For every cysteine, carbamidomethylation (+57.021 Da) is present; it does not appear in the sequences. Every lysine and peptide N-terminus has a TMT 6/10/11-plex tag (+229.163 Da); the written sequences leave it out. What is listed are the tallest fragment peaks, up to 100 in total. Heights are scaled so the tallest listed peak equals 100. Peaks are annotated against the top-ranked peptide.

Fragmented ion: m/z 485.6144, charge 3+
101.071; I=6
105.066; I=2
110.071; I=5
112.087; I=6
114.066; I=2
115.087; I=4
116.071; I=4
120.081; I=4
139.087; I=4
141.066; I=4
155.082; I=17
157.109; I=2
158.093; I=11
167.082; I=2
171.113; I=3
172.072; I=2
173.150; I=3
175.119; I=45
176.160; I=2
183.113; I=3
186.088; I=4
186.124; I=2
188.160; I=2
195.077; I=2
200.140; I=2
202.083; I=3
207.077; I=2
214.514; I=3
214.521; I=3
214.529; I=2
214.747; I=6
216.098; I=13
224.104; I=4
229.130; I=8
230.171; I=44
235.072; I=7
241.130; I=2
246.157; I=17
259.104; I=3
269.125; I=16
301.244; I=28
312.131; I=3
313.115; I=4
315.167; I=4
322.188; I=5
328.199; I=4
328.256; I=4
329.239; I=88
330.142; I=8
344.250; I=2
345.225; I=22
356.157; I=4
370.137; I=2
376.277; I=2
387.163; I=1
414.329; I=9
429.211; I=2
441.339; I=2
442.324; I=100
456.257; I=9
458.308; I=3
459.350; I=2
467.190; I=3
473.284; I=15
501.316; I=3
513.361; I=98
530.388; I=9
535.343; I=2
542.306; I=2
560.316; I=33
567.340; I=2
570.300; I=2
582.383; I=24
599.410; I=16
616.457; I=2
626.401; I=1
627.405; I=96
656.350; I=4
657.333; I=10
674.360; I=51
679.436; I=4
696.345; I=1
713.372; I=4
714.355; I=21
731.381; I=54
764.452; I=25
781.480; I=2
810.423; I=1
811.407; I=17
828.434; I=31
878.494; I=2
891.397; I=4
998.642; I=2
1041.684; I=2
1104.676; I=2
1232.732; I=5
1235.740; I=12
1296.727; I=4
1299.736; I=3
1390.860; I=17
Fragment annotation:
175.12	y(1)
246.16	y(2)
345.23	y(3)
473.28	y(4)
560.32	y(5)
674.36	y(6)
731.38	y(7)
828.43	y(8)
329.24	b(1)
442.32	b(2)
513.36	b(3)
627.41	b(4)
781.48	b(6)
157.11	y(1)-H2O
158.09	y(1)-NH3
229.13	y(2)-NH3
328.20	y(3)-NH3
456.26	y(4)-NH3
542.31	y(5)-H2O
656.35	y(6)-H2O
657.33	y(6)-NH3
713.37	y(7)-H2O
714.36	y(7)-NH3
810.42	y(8)-H2O
811.41	y(8)-NH3
764.45	b(6)-NH3
878.49	b(7)-NH3
301.24	a(1)
414.33	a(2)
599.41	a(4)
155.08	int(PG)
171.11	int(VA)
172.07	int(GN)
186.09	int(AN)
202.08	int(NS)
216.10	int(SQ)
259.10	int(GNS)
269.13	int(NPG)
312.13	int(NSQ-H2O)
315.17	int(SQV)
330.14	int(NSQ)
356.16	int(PGNS)
387.16	int(GNSQ)
429.21	int(NSQV)
101.07	imm(Q)
112.09	imm(R-NH3)
230.17	cleaved tag
What it could be:
* VLANPGNSQVAR (0.99)
Mods: only the fixed ones | Error: +0.7 ppm | Matched intensity: 83% | Backbone bonds with an ion: 11 of 11 | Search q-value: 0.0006 | Organism: Homo sapiens | Order not fixed by the main ion series: none

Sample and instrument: The sample originates from Homo sapiens. Recorded for this sample: strain: iPSC line with NKX2-1 GFP and SFTPC tdTomato reporters; material: iPSC-derived alveolar epithelial type 2 cells; genotype: doxycycline-inducible KRAS G12D in AAVS1; extract: whole proteome; tmt mix: doxycycline vs vehicle. Digestion of the proteins employed trypsin. The spectra were recorded on Q Exactive HF-X. Note that fragments of known charge are reported as if singly charged.